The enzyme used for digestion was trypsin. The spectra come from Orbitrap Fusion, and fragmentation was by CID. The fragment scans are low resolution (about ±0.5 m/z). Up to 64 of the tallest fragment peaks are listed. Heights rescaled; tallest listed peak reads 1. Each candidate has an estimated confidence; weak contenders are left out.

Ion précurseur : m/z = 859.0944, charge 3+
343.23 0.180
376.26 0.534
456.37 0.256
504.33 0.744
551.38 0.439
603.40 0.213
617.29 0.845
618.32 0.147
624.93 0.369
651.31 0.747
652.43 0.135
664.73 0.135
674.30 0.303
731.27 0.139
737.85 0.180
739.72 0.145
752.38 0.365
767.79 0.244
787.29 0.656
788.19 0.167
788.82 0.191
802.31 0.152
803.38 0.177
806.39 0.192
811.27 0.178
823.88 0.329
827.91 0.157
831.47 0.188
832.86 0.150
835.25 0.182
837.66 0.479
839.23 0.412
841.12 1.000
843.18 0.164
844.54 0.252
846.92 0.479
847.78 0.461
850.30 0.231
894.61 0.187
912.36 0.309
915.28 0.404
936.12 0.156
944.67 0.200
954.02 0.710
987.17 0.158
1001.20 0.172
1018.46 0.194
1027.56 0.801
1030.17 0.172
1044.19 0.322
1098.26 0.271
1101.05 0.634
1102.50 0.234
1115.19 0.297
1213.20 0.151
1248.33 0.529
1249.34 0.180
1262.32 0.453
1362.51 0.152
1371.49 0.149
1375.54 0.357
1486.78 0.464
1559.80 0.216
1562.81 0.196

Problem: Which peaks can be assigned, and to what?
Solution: [(376.26, "y1"), (504.33, "y2"), (651.31, "y3"), (752.38, "y4"), (839.23, "y5"), (1098.26, "y8"), (664.73, "y10++"), (737.85, "y11++"), (617.29, "b4"), (674.30, "b5"), (787.29, "b6"), (915.28, "b7"), (624.93, "b10++"), (1362.51, "b11"), (739.72, "b12++"), (767.79, "b13++"), (811.27, "b14++"), (912.36, "b16++"), (802.31, "b14-H2O++"), (954.02, "b17-H2O++"), (1027.56, "b18-H2O++"), (618.32, "b4 13C"), (652.43, "y3 13C"), (788.19, "b6 13C")]

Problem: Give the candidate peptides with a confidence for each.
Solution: [+229.1629]-SNSVGIQDAFNDGSDSTFQK[+229.1629], near certain, 99%